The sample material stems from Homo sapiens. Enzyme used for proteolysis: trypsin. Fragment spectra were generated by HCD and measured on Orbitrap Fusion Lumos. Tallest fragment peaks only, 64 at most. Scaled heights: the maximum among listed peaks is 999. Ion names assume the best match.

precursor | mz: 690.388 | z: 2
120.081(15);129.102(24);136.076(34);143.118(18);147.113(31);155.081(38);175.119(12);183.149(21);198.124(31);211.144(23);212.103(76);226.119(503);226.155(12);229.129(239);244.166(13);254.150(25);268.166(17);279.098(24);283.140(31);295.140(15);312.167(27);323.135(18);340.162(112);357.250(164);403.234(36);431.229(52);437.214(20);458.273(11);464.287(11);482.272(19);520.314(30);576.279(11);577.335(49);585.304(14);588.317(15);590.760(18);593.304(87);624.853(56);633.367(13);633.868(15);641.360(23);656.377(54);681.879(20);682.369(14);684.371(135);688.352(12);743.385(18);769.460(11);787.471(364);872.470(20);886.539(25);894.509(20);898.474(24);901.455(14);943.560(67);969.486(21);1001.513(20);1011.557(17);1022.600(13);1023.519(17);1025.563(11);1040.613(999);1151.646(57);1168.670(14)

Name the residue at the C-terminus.
Lysine (K)

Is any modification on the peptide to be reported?
Negative.

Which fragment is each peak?
147.113 y1 +K
357.250 y3 +PI
520.314 y4 +Y
577.335 y5 +G
787.471 y7 +PL
886.539 y8 +V
943.560 y9 +G
1040.613 y10 +P
1168.670 y11 +Q
633.367 y12^2 +P
212.103 b3 +GGP
340.162 b4 +Q
437.214 b5 +P
593.304 b7 +GV
1023.519 b11
129.102 y1-H2O
1151.646 y11-NH3
624.853 y12-NH3^2
323.135 b4-NH3
576.279 b7-NH3
312.167 a4
681.879 parent-NH3^2
155.081 int. GP
183.149 int. PL-CO
198.124 int. PQ-CO
211.144 int. PL
226.119 int. PQ
254.150 int. PGV
268.166 int. PLG
283.140 int. GPQ
431.229 int. PLGY
464.287 int. PGVPL
136.076 imm(Y)
633.868 y12^2 iso1

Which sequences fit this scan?
GGPQPGVPLGYPIK
Confidence in the match: 0.99

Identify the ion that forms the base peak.
The signal at m/z 1040.613 corresponds to y10, namely the last 10 residues (PGVPLGYPIK), charge 1+.

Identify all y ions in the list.
y1, y3, y4, y5, y7, y8, y9, y10, y11 and y12.